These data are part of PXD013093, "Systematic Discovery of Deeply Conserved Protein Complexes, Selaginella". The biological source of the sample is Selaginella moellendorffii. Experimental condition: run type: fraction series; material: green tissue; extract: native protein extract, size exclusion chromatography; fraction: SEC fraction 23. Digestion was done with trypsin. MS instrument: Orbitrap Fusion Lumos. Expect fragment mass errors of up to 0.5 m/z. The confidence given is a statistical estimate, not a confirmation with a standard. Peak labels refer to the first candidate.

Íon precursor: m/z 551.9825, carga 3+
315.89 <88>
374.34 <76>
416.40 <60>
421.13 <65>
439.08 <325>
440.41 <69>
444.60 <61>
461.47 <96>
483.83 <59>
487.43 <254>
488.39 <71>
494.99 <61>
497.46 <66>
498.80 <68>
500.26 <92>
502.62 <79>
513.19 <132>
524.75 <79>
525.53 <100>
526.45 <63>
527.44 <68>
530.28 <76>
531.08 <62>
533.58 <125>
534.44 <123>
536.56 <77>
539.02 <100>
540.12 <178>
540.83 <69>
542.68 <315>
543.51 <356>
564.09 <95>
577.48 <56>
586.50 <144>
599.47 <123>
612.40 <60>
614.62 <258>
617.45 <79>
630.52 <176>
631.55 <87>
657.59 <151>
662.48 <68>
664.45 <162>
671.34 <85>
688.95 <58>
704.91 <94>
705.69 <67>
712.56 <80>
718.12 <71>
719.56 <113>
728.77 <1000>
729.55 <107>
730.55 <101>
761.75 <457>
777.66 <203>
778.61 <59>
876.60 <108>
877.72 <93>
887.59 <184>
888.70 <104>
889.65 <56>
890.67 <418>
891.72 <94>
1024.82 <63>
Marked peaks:
* 630.52 = y5+
* 315.89 = y5++
* 564.09 = y10++
* 614.62 = y11++
* 671.34 = y12++
* 728.77 = y13++
* 719.56 = y13-H2O++
* 631.55 = y5+ iso1
Best hit: VVDLTTGKPLPPNFR (very high)
Mods: none
Theoretical neutral mass: 1652.9250 Da
Matched intensity: 22%
Measured neutral mass: 1652.926 Da